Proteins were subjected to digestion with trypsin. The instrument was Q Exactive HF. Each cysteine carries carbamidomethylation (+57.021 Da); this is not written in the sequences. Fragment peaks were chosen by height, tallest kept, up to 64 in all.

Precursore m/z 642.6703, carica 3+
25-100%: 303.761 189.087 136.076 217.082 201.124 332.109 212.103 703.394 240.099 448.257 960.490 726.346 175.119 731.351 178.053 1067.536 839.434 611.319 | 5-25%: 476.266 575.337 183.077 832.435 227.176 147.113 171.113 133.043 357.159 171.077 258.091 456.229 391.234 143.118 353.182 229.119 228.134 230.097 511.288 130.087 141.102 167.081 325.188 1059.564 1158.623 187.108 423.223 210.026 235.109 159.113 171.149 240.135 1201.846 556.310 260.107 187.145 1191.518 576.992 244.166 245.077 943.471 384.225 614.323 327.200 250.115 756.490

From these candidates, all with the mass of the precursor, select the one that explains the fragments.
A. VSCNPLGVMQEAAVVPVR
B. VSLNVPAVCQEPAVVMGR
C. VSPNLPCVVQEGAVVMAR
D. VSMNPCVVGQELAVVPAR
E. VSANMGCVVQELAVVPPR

Choose C, VSPNLPCVVQEGAVVMAR. Count of matched b and y ions: 2 for A, 2 for B, 10 for C, 2 for D and 2 for E.

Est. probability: 0.99
Peaks accounted for: 133.043 [immonium C(cam)], 159.113 [a2], 175.119 [y1], 187.108 [b2], 476.266 [y4], 511.288 [b5], 575.337 [y5], 703.394 [y7], 832.435 [y8], 943.471 [y9-NH3], 960.490 [y9], 1059.564 [y10], 1158.623 [y11]
Likely also present: SEDLLDYGPFK, 2+, precursor 642.31. Ions: 147.113 [y1], 217.082 [b2], 332.109 [b3], 391.234 [y3], 448.257 [y4], 611.319 [y5], 726.346 [y6], 839.434 [y7], 1067.536 [y9]